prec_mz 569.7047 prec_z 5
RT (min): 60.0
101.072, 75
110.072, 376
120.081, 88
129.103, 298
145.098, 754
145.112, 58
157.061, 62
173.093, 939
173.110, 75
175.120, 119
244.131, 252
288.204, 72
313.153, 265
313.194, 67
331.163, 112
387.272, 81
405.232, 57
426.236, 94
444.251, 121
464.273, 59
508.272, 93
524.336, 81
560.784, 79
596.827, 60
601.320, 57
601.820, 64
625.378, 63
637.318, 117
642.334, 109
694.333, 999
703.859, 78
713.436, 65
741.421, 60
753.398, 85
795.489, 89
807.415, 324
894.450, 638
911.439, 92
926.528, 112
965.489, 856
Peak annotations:
* 110.072 = H immonium
* 175.120 = y1
* 288.204 = y2
* 313.153 = b3-H2O
* 313.194 = y5(2+)
* 331.163 = b3
* 387.272 = y3
* 426.236 = b4-H2O
* 444.251 = b4
* 524.336 = y4
* 625.378 = y5
* 642.334 = b6
* 703.859 = y12(2+)
* 753.398 = y13(2+)
* 795.489 = y7
* 894.450 = b16-H2O(2+)
* 926.528 = y8
Peptide: SDKLPTYHLANVVDDHLMGITHVIR, 0.99
Chemical formula: C126H202N36O37S
Monoisotopic mass: 2843.4752 Da
Explained intensity: 31%
Bonds covered: 12 of 24
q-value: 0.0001
From protein: Glutamate--tRNA ligase, mitochondrial (MSE1, P48525)
Protein positions: 229-253
Taxon: Saccharomyces cerevisiae
Observed mass: 2843.487 Da
Order not fixed by the main ion series: S1-K3, P5-T6, Y7-V12, D14-L17, G19-I20

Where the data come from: This one is from Saccharomyces cerevisiae. Percoll-gradient purified mitochondria from YPGlyA-grown cells, guanidine lysis, acetone precipitation, tryptic digestion; Evosep One with Orbitrap Exploris 480, DDA positive mode; searches include phosphoadenosine (HKSTY) and phosphorylation variable modifications. Sample conditions: material: mitochondria; genotype: wild type; method: Orbitrap Exploris 480, DDA positive mode. Peptides were produced with trypsin as the protease. Fragmentation mode: HCD.